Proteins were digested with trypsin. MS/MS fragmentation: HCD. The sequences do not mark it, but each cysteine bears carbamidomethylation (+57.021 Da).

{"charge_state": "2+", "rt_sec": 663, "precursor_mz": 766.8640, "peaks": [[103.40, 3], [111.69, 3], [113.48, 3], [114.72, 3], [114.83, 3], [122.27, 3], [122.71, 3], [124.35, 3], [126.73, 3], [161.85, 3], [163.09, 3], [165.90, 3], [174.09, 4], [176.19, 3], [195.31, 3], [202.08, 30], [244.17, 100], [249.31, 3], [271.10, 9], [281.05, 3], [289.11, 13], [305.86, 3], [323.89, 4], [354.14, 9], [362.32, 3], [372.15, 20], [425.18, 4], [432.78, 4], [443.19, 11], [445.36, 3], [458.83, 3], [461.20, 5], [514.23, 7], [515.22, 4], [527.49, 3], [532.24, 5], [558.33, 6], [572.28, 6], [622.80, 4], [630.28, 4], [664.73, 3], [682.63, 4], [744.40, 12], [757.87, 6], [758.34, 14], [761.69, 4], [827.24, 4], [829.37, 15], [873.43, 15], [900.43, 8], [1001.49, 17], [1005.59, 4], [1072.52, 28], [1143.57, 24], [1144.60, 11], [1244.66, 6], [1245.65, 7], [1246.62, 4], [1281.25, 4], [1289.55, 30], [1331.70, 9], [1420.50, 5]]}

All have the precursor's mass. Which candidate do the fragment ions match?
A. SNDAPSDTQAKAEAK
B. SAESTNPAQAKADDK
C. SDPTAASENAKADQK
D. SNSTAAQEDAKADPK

SNSTAAQEDAKADPK, candidate D. b and y ions that find a matching peak: 1 for A, 1 for B, 1 for C and 14 for D.

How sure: 99%
Explained peaks: y2 244.17, y5 558.33, y7 744.40, y8 873.43, y9 1001.49, y10 1072.52, y11 1143.57, y11(2+) 572.28, y12(2+) 622.80, b2 202.08, b3 289.11, b5 461.20, b6 532.24, b13 1289.55, b3-18 271.10, b4-18 372.15, b5-18 443.19, b6-18 514.23, b6-17 515.22, a2 174.09, prec-18(2+) 757.87, prec-17(2+) 758.34